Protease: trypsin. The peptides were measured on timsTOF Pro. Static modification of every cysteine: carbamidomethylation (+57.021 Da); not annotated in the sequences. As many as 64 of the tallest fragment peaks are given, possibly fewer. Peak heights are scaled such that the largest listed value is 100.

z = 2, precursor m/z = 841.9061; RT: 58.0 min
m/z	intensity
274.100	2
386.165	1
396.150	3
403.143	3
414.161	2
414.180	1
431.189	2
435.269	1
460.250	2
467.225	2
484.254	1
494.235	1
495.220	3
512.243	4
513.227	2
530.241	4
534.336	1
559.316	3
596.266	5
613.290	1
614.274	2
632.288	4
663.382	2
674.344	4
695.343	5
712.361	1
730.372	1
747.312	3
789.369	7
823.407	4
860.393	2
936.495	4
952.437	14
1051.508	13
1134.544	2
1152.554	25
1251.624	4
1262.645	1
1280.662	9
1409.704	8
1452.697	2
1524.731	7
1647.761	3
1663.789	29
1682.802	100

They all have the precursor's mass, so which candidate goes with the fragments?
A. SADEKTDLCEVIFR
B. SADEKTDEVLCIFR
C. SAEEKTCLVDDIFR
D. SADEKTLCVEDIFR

Option A. Matched b and y ions: 15 for A, 11 for B, 2 for C and 9 for D.

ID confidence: almost certain
Marked peaks: 274.100 [b3]; 403.143 [b4]; 435.269 [y3]; 513.227 [b5-18]; 534.336 [y4]; 614.274 [b6-18]; 632.288 [b6]; 663.382 [y5]; 747.312 [b7]; 789.369 [y13-18(2+)]; 823.407 [y6]; 860.393 [b8]; 936.495 [y7]; 1051.508 [y8]; 1134.544 [y9-18]; 1152.554 [y9]; 1262.645 [y10-18]; 1280.662 [y10]; 1409.704 [y11]; 1524.731 [y12]; 1682.802 [precursor]
Another precursor seems to contribute: QSGEKTVYDDVLDGR, 2+, precursor 841.40. Ions: 460.250 [y4]; 559.316 [y5]; 674.344 [y6]; 730.372 [b7]; 952.437 [y8]